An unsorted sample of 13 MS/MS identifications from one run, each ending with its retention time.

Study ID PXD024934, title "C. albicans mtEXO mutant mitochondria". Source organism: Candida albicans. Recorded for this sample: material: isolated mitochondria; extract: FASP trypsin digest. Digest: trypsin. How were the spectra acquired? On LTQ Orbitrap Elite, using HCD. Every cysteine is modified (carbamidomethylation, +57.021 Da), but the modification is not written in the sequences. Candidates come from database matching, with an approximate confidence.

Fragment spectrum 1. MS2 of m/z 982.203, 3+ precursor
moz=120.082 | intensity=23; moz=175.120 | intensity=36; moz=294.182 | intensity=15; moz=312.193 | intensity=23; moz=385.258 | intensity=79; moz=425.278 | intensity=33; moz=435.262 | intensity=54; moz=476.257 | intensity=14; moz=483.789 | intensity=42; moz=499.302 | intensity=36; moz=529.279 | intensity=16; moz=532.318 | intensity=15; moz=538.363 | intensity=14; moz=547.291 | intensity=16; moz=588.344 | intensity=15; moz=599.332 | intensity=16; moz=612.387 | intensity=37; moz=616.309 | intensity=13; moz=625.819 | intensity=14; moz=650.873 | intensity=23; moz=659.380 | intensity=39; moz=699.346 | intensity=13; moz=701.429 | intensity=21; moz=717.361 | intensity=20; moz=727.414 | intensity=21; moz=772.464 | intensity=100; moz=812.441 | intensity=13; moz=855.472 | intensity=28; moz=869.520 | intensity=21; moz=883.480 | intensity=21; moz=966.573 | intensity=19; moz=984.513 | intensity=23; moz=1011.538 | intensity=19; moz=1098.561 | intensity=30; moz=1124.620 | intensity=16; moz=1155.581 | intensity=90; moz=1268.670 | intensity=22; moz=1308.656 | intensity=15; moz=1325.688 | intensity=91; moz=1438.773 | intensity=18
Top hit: IPTLLYAPPPPSASTIGLGNEQDLNPLR (confident)
Fragment assignments:
175.120  y1+ +R
385.258  y3+ +PL
499.302  y4+ +N
612.387  y5+ +L
727.414  y6+ +D
855.472  y7+ +Q
984.513  y8+ +E
1098.561  y9+ +N
1155.581  y10+ +G
1268.670  y11+ +L
1325.688  y12+ +G
1438.773  y13+ +I
312.193  b3+ +IPT
425.278  b4+ +L
538.363  b5+ +L
701.429  b6+ +Y
772.464  b7+ +A
869.520  b8+ +P
966.573  b9+ +P
1308.656  y12-NH3+
294.182  b3-H2O+
476.257  int PPPPS
547.291  int PPPPSA
588.344  int PTLLY
659.380  int PTLLYA
Recorded at 143.9 min

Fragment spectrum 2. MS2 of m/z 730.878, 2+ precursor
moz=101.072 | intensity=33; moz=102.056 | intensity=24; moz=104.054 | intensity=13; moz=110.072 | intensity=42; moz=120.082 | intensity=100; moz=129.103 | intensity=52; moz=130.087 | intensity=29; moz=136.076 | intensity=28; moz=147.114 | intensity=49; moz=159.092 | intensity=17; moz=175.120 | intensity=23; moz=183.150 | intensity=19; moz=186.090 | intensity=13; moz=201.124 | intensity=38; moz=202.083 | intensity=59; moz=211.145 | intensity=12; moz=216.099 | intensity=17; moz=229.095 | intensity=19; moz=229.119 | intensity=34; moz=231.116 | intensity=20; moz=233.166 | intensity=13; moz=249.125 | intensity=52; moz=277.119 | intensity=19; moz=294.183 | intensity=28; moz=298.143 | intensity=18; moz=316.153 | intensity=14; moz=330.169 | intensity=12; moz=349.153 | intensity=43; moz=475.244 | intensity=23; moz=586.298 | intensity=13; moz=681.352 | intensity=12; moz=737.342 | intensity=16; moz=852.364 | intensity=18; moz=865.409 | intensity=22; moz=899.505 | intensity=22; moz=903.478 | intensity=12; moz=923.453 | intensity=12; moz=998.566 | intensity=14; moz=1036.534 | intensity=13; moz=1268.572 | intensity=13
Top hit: VSELEHDLLMFK (confident)
Fragment assignments:
147.114  y1+ +K
294.183  y2+ +F
903.478  y7+
681.352  y11++
316.153  b3+ +VSE
923.453  b8+
1036.534  b9+ +L
129.103  y1-H2O+
130.087  y1-NH3+
298.143  b3-H2O+
330.169  int SEL
102.056  E immonium
104.054  M immonium
110.072  H immonium
120.082  F immonium
Recorded at 111.7 min

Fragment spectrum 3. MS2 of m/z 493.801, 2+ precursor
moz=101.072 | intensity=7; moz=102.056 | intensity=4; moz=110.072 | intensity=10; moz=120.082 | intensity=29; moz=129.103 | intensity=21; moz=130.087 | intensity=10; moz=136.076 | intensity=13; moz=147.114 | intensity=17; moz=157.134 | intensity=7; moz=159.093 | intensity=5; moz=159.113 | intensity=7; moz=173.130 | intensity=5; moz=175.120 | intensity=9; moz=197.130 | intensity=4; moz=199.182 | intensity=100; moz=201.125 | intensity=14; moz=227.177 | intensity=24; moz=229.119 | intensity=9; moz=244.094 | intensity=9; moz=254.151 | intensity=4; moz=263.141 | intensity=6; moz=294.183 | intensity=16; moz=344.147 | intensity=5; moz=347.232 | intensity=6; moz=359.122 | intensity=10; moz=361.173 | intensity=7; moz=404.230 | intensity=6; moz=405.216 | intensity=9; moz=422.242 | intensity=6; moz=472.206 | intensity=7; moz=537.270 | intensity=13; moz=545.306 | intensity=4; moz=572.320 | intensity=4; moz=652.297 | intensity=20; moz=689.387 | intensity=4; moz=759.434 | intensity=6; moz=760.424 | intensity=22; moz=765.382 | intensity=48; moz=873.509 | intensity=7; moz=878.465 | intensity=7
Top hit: ILANLDSLK (confident)
Fragment assignments:
147.114  y1+ +K
347.232  y3+ +SL
689.387  y6+ +NLD
760.424  y7+ +A
873.509  y8+ +L
227.177  b2+ +IL
129.103  y1-H2O+
130.087  y1-NH3+
199.182  a2+
Recorded at 76.3 min

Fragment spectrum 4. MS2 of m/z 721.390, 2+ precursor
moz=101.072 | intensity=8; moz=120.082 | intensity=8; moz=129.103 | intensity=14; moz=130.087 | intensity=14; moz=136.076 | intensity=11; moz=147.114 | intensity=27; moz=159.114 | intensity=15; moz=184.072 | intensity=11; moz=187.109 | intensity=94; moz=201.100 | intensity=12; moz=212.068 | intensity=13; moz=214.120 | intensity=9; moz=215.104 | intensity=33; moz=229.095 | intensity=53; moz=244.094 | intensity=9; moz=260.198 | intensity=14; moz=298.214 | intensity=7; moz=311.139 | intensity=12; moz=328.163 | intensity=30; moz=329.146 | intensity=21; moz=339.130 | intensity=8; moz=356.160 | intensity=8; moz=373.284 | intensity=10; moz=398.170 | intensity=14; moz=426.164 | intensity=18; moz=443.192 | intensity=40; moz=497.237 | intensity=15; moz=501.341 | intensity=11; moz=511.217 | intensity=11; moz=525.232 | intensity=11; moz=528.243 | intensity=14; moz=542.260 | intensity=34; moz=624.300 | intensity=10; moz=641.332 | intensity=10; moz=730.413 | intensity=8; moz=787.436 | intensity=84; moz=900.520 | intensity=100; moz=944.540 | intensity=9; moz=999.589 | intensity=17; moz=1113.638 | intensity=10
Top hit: DVNNVIGNDQLLK (confident)
Fragment assignments:
147.114  y1+ +K
260.198  y2+ +L
373.284  y3+ +L
501.341  y4+ +Q
730.413  y6+ +ND
787.436  y7+ +G
900.520  y8+ +I
999.589  y9+ +V
1113.638  y10+ +N
215.104  b2+ +DV
329.146  b3+ +N
443.192  b4+ +N
542.260  b5+ +V
129.103  y1-H2O+
130.087  y1-NH3+
311.139  b3-H2O+
426.164  b4-NH3+
525.232  b5-NH3+
187.109  a2+
201.100  int NN-CO
214.120  int VN
229.095  int NN
244.094  int DQ
328.163  int VNN
101.072  Q immonium
Recorded at 90.1 min

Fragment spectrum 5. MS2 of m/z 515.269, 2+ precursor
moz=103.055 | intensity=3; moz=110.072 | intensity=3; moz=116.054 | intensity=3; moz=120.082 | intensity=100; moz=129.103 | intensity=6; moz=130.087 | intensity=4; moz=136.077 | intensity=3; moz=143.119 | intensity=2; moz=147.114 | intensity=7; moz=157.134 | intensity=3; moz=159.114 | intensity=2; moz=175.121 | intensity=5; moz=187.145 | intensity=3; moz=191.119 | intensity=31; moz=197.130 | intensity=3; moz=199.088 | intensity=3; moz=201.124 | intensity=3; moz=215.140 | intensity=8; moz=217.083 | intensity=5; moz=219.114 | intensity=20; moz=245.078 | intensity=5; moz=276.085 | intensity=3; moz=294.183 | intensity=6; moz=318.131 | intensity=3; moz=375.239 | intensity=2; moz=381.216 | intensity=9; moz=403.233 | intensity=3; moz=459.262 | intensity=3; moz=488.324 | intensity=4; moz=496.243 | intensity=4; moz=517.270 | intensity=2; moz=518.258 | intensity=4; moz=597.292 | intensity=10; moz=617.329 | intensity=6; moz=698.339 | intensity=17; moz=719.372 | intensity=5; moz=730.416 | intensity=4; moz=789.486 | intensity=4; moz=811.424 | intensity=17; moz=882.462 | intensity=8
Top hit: FALTTDSFK (confident)
Fragment assignments:
147.114  y1+ +K
294.183  y2+ +F
381.216  y3+ +S
496.243  y4+ +D
597.292  y5+ +T
698.339  y6+ +T
811.424  y7+ +L
882.462  y8+ +A
219.114  b2+ +FA
129.103  y1-H2O+
130.087  y1-NH3+
191.119  a2+
187.145  int LT-CO
197.130  int LT-H2O
215.140  int LT
217.083  int TD
318.131  int TTD
120.082  F immonium
Recorded at 78.9 min

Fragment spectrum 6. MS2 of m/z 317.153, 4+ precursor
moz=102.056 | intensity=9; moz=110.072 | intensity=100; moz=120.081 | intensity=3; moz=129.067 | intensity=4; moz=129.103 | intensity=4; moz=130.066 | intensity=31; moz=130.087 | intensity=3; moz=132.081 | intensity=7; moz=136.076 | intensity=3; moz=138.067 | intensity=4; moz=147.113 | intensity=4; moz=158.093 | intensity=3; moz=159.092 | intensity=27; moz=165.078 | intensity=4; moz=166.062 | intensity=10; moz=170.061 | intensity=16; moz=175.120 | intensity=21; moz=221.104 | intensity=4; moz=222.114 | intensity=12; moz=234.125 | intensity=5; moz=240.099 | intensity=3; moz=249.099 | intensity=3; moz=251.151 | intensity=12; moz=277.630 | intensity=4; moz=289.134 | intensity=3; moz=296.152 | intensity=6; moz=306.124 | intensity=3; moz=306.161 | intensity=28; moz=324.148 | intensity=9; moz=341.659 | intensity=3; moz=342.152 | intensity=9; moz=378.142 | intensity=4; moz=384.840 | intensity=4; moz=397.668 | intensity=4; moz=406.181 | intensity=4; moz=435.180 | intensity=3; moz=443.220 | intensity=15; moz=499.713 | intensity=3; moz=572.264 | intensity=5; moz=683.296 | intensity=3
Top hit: IHWEQEHMR (confident)
Fragment assignments:
175.120  y1+ +R
306.161  y2+ +M
443.220  y3+ +H
222.114  y3++
572.264  y4+ +E
384.840  y8+++
251.151  b2+ +IH
158.093  y1-NH3+
289.134  y2-NH3+
277.630  y4-H2O++
683.296  y5-NH3+
341.659  y5-H2O++
342.152  y5-NH3++
406.181  y6-H2O++
499.713  y7-NH3++
296.152  int HW-CO
324.148  int HW
102.056  E immonium
110.072  H immonium
159.092  W immonium
Recorded at 35.1 min

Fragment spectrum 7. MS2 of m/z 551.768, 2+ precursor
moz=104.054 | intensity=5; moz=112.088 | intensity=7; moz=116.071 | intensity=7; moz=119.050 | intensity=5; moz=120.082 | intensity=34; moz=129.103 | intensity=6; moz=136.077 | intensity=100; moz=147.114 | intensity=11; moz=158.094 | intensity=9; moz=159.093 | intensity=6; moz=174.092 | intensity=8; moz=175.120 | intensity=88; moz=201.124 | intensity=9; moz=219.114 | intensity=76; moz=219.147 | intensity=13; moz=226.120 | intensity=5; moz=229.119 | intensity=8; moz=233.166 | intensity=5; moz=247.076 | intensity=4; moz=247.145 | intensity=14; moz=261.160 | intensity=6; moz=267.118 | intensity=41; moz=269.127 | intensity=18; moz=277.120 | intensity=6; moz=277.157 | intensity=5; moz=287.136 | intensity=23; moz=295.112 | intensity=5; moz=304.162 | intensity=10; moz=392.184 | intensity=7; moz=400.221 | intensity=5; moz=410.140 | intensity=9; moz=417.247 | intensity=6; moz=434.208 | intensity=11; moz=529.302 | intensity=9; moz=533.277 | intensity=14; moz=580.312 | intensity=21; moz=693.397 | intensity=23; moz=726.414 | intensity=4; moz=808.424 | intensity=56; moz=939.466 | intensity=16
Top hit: YMDIYLER (confident)
Fragment assignments:
175.120  y1+ +R
304.162  y2+ +E
417.247  y3+ +L
580.312  y4+ +Y
693.397  y5+ +I
808.424  y6+ +D
939.466  y7+ +M
295.112  b2+ +YM
410.140  b3+ +D
158.094  y1-NH3+
287.136  y2-NH3+
400.221  y3-NH3+
267.118  a2+
201.124  int DI-CO
229.119  int DI
247.076  int MD
277.157  int IY
392.184  int DIY
104.054  M immonium
112.088  R-NH3 immonium
136.077  Y immonium
Recorded at 79.5 min

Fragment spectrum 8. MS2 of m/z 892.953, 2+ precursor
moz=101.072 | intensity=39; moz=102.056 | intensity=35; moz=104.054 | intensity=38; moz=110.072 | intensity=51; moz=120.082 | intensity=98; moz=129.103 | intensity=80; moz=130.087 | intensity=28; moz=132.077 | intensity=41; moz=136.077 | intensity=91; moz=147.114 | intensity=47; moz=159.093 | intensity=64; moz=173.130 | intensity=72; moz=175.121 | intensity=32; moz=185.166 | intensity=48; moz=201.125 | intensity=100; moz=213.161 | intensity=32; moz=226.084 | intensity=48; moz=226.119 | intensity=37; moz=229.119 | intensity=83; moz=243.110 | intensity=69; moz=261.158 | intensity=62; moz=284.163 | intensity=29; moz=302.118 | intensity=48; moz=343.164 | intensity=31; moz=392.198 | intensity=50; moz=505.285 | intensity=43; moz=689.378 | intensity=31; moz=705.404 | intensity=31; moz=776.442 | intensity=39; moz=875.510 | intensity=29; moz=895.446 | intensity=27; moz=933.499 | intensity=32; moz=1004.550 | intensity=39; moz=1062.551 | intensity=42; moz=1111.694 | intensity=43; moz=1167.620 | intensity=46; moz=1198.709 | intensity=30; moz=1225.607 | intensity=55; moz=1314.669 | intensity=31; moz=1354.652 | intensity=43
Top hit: VENQFYEVASLLMNK (confident)
Fragment assignments:
147.114  y1+ +K
261.158  y2+ +N
392.198  y3+ +M
505.285  y4+ +L
705.404  y6+ +SL
776.442  y7+ +A
875.510  y8+ +V
1004.550  y9+ +E
1167.620  y10+ +Y
1314.669  y11+ +F
229.119  b2+ +VE
343.164  b3+ +N
129.103  y1-H2O+
130.087  y1-NH3+
201.125  a2+
243.110  int NQ
101.072  Q immonium
102.056  E immonium
104.054  M immonium
120.082  F immonium
136.077  Y immonium
Probably co-isolated: MTSLEYEMLQSIWR, 2+, precursor 893.93. Ions: y1+ 175.121, y5+ 689.378, y7+ 933.499, y8+ 1062.551, y9+ 1225.607, y10+ 1354.652
Recorded at 155.2 min

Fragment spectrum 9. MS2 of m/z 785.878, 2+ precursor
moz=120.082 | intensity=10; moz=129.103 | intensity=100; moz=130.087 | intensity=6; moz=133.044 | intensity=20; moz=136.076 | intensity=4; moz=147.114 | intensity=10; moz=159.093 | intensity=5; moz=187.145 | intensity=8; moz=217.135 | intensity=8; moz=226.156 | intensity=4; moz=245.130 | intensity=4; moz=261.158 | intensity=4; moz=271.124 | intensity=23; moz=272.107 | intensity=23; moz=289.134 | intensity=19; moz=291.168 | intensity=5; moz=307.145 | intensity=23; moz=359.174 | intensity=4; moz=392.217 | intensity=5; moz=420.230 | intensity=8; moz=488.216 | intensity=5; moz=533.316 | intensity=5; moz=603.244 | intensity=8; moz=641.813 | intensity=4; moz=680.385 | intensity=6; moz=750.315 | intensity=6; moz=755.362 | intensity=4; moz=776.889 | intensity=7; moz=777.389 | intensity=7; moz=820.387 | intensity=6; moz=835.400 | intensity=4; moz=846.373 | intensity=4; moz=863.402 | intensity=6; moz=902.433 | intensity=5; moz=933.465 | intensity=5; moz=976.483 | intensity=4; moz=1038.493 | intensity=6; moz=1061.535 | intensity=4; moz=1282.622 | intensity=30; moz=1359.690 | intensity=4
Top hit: CKPFNEDFLLCK (confident)
Fragment assignments:
147.114  y1+ +K
307.145  y2+ +C
420.230  y3+ +L
533.316  y4+ +L
680.385  y5+ +F
1038.493  y8+ +NED
1282.622  y10+ +PF
641.813  y10++
289.134  b2+ +CK
129.103  y1-H2O+
130.087  y1-NH3+
271.124  b2-H2O+
272.107  b2-NH3+
133.044  a1+
217.135  int PF-CO
245.130  int PF
359.174  int PFN
488.216  int PFNE
603.244  int PFNED
750.315  int PFNEDF
120.082  F immonium
Probably co-isolated: KPNESIFSEFTGSK, 2+, precursor 785.90. Ions: b2+ 226.156, y3+ 291.168, y4+ 392.217, y7+ 755.362, y8+ 902.433
Recorded at 87.3 min

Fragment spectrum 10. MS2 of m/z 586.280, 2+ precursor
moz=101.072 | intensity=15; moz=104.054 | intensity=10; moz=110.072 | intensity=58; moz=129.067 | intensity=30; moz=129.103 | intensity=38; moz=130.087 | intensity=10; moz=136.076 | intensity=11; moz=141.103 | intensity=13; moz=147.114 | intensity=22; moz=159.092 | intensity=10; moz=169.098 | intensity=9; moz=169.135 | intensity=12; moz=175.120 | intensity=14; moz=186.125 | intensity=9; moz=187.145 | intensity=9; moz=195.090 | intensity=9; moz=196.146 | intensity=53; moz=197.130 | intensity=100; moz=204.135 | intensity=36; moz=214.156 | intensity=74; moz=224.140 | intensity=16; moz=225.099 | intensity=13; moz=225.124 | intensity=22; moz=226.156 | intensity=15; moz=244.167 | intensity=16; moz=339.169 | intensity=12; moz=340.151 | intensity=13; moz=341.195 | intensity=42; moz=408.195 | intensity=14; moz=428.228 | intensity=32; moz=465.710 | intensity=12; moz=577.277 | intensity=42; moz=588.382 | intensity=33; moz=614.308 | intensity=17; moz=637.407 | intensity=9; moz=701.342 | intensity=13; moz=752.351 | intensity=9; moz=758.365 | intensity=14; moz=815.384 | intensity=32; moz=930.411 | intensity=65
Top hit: QIDGGSWSHGK (confident)
Fragment assignments:
147.114  y1+ +K
204.135  y2+ +G
341.195  y3+ +H
428.228  y4+ +S
614.308  y5+ +W
701.342  y6+ +S
758.365  y7+ +G
815.384  y8+ +G
408.195  y8++
930.411  y9+ +D
465.710  y9++
129.103  y1-H2O+
130.087  y1-NH3+
186.125  y2-H2O+
224.140  b2-H2O+
225.124  b2-NH3+
339.169  b3-H2O+
340.151  b3-NH3+
101.072  a1+
214.156  a2+
577.277  precursor-H2O++
195.090  int HG
225.099  int SH
110.072  H immonium
159.092  W immonium
Recorded at 30.9 min

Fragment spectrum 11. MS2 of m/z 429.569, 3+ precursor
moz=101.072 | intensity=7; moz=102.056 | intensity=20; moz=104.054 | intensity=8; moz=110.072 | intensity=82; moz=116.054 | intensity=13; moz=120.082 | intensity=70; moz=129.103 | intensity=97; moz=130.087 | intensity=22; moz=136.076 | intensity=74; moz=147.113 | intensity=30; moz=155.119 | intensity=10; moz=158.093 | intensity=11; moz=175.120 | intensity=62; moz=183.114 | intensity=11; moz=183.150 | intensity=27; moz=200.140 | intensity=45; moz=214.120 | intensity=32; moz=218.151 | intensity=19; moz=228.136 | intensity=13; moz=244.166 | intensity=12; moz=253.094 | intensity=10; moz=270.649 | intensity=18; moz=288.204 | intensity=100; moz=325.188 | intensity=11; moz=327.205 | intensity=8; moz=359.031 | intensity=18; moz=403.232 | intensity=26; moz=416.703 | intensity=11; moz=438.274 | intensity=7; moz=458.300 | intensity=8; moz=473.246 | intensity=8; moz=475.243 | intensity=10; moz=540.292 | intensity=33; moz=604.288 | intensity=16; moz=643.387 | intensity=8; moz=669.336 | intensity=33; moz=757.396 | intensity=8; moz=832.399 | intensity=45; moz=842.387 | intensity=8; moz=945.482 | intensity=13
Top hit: KVNLYEHDLR (confident)
Fragment assignments:
175.120  y1+ +R
288.204  y2+ +L
403.232  y3+ +D
540.292  y4+ +H
270.649  y4++
669.336  y5+ +E
832.399  y6+ +Y
416.703  y6++
945.482  y7+ +L
473.246  y7++
158.093  y1-NH3+
325.188  b3-NH3+
438.274  b4-NH3+
200.140  int NL-CO
214.120  int VN
228.136  int NL
253.094  int HD
327.205  int VNL
102.056  E immonium
110.072  H immonium
136.076  Y immonium
Recorded at 37.7 min

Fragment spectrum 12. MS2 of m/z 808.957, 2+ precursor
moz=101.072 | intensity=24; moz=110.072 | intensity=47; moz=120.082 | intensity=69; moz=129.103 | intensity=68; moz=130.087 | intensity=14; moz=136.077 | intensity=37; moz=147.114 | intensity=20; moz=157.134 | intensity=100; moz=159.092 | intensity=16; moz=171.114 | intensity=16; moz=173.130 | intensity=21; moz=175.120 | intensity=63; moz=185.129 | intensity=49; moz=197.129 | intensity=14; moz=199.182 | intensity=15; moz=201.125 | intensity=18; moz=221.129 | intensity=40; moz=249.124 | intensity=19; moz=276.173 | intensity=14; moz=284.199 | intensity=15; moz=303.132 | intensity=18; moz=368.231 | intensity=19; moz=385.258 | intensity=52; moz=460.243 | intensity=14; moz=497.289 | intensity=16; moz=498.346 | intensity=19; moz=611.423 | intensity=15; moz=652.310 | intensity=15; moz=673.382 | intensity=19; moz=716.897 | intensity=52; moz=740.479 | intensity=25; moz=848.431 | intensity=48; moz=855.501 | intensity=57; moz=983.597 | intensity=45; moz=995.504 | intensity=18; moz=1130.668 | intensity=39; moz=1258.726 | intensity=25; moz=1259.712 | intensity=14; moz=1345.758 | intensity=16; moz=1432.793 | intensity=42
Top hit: AISSGAFKDEILPIR (confident)
Fragment assignments:
175.120  y1+ +R
385.258  y3+ +PI
498.346  y4+ +L
611.423  y5+ +I
740.479  y6+ +E
855.501  y7+ +D
983.597  y8+ +K
1130.668  y9+ +F
1258.726  y11+ +GA
1345.758  y12+ +S
673.382  y12++
1432.793  y13+ +S
716.897  y13++
185.129  b2+ +AI
368.231  y3-NH3+
157.134  a2+
173.130  int IS-CO
201.125  int IS
276.173  int FK
303.132  int SSGA
120.082  F immonium
Recorded at 92.6 min

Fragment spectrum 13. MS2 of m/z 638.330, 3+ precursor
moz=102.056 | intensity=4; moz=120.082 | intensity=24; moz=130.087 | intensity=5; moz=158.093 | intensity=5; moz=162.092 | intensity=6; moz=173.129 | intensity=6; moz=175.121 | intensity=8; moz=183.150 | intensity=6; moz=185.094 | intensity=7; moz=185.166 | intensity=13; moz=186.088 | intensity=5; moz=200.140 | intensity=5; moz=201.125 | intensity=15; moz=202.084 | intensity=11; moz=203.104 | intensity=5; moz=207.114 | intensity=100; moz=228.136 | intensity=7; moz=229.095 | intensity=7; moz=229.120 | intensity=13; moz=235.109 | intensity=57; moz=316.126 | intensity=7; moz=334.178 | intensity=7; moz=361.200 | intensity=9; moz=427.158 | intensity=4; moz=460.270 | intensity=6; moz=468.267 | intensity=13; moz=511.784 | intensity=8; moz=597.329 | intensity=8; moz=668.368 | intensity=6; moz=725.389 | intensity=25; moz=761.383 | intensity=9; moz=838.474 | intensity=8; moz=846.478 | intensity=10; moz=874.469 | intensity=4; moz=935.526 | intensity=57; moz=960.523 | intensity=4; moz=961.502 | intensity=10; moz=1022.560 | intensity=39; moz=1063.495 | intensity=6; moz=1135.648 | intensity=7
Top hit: SFVESNNLSPIGAHVWR (confident)
Fragment assignments:
175.121  y1+ +R
361.200  y2+ +W
460.270  y3+ +V
597.329  y4+ +H
668.368  y5+ +A
725.389  y6+ +G
838.474  y7+ +I
935.526  y8+ +P
468.267  y8++
1022.560  y9+ +S
511.784  y9++
1135.648  y10+ +L
235.109  b2+ +SF
334.178  b3+ +V
158.093  y1-NH3+
207.114  a2+
173.129  int LS-CO
185.094  int SP
200.140  int NL-CO
201.125  int LS
202.084  int SN
228.136  int NL
229.095  int NN
229.120  int VE
316.126  int SNN
102.056  E immonium
120.082  F immonium
Recorded at 94.5 min